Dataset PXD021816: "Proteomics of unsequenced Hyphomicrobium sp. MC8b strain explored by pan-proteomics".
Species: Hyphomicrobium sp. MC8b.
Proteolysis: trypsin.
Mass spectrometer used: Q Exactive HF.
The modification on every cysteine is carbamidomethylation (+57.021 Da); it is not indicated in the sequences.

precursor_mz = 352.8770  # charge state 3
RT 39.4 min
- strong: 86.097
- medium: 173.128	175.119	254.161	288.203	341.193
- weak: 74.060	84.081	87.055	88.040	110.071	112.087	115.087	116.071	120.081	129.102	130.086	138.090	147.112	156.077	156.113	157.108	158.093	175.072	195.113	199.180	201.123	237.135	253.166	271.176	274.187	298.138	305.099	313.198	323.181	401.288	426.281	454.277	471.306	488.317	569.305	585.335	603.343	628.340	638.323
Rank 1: RPSLDSIIR
Match probability: 0.99
Error: +0.4 ppm
Explained intensity: 83%
Cleavages seen: 7 of 8
Peak annotations: 175.119 [y1]; 288.203 [y2]; 401.288 [y3]; 488.317 [y4]; 603.343 [y5]; 254.161 [b2]; 341.193 [b3]; 454.277 [b4]; 569.305 [b5]; 157.108 [y1-H2O]; 158.093 [y1-NH3]; 271.176 [y2-NH3]; 585.335 [y5-H2O]; 237.135 [b2-NH3]; 323.181 [b3-H2O]; 638.323 [b6-H2O]; 313.198 [a3]; 426.281 [a4]; 173.128 [internal-SL-CO]; 201.123 [internal-SL]; 86.097 [imm(L/I)]; 88.040 [imm(D)]; 112.087 [imm(R-NH3)]